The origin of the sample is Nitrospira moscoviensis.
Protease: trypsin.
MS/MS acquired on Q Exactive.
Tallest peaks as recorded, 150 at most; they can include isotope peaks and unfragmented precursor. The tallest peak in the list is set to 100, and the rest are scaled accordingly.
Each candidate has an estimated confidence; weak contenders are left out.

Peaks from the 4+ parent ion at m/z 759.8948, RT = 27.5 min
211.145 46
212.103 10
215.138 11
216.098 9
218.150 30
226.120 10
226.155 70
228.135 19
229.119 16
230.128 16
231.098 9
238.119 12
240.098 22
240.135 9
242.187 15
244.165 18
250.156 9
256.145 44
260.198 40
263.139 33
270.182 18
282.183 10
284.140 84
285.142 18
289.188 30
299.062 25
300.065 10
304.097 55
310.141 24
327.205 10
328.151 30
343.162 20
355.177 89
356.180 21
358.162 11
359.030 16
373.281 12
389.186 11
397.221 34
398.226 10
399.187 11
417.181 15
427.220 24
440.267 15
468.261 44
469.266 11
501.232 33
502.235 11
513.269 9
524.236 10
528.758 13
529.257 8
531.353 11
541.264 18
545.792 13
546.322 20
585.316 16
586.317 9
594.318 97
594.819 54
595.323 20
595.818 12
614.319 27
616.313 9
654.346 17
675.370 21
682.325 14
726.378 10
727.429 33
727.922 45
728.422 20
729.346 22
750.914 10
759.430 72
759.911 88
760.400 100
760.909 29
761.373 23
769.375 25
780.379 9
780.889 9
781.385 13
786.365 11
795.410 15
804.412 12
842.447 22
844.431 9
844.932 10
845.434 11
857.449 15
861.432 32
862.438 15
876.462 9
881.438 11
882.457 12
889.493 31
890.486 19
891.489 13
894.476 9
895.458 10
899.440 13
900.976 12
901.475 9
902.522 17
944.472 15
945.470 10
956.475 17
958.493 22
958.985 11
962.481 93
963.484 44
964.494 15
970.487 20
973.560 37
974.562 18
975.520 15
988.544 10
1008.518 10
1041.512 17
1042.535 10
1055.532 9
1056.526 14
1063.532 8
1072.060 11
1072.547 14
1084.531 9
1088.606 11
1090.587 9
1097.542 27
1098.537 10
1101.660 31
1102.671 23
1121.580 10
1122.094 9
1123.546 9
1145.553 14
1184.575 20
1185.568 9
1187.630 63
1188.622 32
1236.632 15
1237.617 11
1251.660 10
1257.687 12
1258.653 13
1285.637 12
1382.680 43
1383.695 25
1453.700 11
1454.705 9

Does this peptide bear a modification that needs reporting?
None to report.

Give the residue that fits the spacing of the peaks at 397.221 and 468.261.
A difference of 71.040 is observed; it matches alanine (A), residue mass 71.037.

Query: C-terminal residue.
Lysine, written K.

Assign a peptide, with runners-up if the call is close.
LPWAPTEVNIDIKEQDPKTGEEGSIAAK
Confidence in the match: secure
Alternative assignments: nothing close

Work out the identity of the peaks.
mz,ion
211.145,b2+
218.150,y2+
289.188,y3+
310.141,internal PTE-H2O
327.205,internal VNI
328.151,internal PTE
343.162,internal EVN
355.177,internal PWA
356.180,internal PWA M+1
397.221,b3+
398.226,b3+ M+1
399.187,internal APTE
427.220,internal PTEV
440.267,a4+
468.261,b4+
469.266,b4+ M+1
501.232,internal KEQD
502.235,internal KEQD M+1
513.269,internal PKTGE
541.264,internal PTEVN
545.792,y11++
546.322,y6+
585.316,y12-H2O++
594.318,y12++
594.819,y12++ M+1
595.323,y12++ M+2
654.346,internal PTEVNI
675.370,y7+
682.325,internal PWAPTE
780.379,y15++
795.410,b7+
804.412,y8+
844.431,y16++
844.932,y16++ M+1
845.434,y16++ M+2
861.432,y9+
862.438,y9+ M+1
876.462,b8-H2O+
894.476,b8+
900.976,y17++
901.475,y17++ M+1
944.472,y10-H2O+
945.470,y10-H2O+ M+1
958.493,y18++
962.481,y10+
963.484,y10+ M+1
964.494,y10+ M+2
1008.518,b9+
1063.532,y20-NH3++
1072.060,y20++
1090.587,y11+
1187.630,y12+
1236.632,b11+
1285.637,y13-NH3+